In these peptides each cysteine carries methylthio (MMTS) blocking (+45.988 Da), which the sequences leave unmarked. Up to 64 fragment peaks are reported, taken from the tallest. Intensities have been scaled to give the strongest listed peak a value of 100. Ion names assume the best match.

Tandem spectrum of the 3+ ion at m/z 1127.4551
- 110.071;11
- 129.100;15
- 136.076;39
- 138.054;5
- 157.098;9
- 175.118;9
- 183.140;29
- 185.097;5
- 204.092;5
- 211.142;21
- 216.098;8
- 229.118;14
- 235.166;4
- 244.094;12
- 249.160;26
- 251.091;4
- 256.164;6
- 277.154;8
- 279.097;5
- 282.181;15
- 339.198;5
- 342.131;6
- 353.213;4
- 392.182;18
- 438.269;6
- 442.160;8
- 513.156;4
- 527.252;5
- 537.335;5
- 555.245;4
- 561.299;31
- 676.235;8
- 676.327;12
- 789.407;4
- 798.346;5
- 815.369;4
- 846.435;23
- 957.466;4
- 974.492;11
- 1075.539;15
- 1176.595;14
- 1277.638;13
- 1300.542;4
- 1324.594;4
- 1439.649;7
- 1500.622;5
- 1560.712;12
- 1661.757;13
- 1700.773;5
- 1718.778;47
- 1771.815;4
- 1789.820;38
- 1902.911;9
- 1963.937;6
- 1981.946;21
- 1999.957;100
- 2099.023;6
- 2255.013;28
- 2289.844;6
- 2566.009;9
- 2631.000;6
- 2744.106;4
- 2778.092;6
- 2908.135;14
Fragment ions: 815.37 -> y7, 277.15 -> b2, 392.18 -> b3, 555.25 -> b4, 1300.54 -> b10, 1500.62 -> b12, 2566.01 -> b21, 229.12 -> y2-H2O, 798.35 -> y7-NH3, 249.16 -> a2, 527.25 -> a4, 110.07 -> imm. H, 136.08 -> imm. Y
Top candidate: IYDYYQTSEHAESEYSSPCHEPEEVNEV - 0.60
Precursor neutral mass: 3379.343 Da

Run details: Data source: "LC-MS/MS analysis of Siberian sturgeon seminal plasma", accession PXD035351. The sample derives from Acipenser baerii. Sample conditions: material: seminal plasma; treatment: LH-RH injection. Enzymatic digestion was performed using trypsin. Mass spectrometer: Orbitrap Exploris 480.